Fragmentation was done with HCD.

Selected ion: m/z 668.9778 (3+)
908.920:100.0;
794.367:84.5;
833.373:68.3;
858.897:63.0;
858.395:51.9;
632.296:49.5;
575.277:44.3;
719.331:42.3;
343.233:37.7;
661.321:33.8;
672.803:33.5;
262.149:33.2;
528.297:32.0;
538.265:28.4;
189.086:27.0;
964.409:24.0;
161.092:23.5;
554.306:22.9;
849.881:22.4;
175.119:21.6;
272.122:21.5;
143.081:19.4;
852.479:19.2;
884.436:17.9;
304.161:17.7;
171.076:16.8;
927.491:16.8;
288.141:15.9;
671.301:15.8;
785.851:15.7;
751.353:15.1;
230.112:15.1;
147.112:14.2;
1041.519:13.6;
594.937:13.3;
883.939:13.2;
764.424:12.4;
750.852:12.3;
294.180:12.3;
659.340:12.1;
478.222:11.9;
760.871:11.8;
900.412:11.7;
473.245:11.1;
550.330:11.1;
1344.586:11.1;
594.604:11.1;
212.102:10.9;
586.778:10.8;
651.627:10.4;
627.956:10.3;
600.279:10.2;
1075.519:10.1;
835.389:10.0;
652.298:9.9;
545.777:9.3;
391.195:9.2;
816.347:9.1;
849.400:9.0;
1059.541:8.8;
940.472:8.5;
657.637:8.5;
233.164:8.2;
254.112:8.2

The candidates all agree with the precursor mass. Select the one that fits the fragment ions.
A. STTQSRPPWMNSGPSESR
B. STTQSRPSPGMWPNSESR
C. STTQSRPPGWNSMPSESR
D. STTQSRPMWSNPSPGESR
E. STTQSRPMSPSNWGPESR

A, that is, STTQSRPPWMNSGPSESR.

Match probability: 0.99
Peak labels: 908.92 -> y16 2+; 794.37 -> y14 2+; 833.37 -> y8; 858.90 -> y15 2+ isotope; 858.40 -> y15 2+; 632.30 -> y6; 575.28 -> y5; 719.33 -> y7; 661.32 -> b6; 672.80 -> y12 2+; 262.15 -> y2; 189.09 -> b2; 964.41 -> y9; 161.09 -> a2; 849.88 -> y15-NH3 2+; 175.12 -> y1; 272.12 -> b3-H2O; 171.08 -> b2-H2O; 288.14 -> y5 2+; 785.85 -> y14-NH3 2+; 751.35 -> y13 2+ isotope; 230.11 -> int(TQ); 1041.52 -> b9; 750.85 -> y13 2+; 478.22 -> y4; 900.41 -> y16-NH3 2+; 473.25 -> int(TQSR); 1344.59 -> y12; 212.10 -> int(TQ-H2O); 586.78 -> b10 2+; 391.20 -> y3; 816.35 -> y8-NH3; 849.40 -> y15-H2O 2+